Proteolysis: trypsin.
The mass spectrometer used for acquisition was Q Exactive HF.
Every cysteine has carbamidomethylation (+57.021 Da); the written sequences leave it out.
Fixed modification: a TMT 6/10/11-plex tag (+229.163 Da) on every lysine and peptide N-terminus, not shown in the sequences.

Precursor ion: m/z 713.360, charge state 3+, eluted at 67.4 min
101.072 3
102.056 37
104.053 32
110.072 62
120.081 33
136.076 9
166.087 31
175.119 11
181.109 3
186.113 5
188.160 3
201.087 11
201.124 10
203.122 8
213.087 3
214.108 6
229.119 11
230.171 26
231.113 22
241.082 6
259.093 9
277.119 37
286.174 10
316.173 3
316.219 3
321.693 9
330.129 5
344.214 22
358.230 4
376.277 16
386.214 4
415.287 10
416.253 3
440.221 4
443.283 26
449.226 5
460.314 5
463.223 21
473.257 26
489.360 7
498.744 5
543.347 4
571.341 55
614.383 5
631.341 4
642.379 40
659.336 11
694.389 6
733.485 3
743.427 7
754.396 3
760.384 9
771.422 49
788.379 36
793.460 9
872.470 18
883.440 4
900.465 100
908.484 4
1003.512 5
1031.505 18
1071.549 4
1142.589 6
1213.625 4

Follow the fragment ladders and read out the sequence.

With a charge of 3+, the precursor at m/z 713.360 amounts to 2137.058 Da as a neutral molecule.

In the y series, reading runs from the C-terminus and begins at water plus a proton (19.018):
y1 175.119: +156.101 = R
y? 694.389: +519.270 = an unresolved gap
y? 793.460: +99.071 = V
y? 908.484: +115.024 = D
y? 1071.549: +163.065 = Y
y? 1142.589: +71.040 = A
y? 1213.625: +71.036 = A
Beyond the last y ion, up to the whole peptide (MH+): 924.44 = an unresolved gap

b ions: N-terminus first, starting mass one proton (1.007):
b1 358.230: +357.223 = Q with the terminal +229.16
b2 473.257: +115.027 = D
b3 659.336: +186.079 = W
b4 788.379: +129.043 = E

Joining the ladders at b 788.379 and y 1213.625: 137.07 = H

Together the steps give QDWEHAAYDV[519.270 Da]R, with each open stretch written as its mass.

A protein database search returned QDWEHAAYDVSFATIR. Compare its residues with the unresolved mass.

- SFATI: calculated 519.269, observed 519.270
Total: 2137.043 Da calculated, 2137.058 Da from the precursor.

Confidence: 0.99
Peak assignments:
m/z 101.072: immonium Q
m/z 102.056: immonium E
m/z 110.072: immonium H
m/z 120.081: immonium F
m/z 136.076: immonium Y
m/z 175.119: y1
m/z 230.171: intact tag
m/z 286.174: ATI internal
m/z 358.230: b1
m/z 463.223: b5(2+)
m/z 473.257: b2
m/z 498.744: b6(2+)
m/z 631.341: a3
m/z 659.336: b3
m/z 694.389: y6
m/z 760.384: a4
m/z 788.379: b4
m/z 793.460: y7
m/z 908.484: y8
m/z 1071.549: y9
m/z 1142.589: y10
m/z 1213.625: y11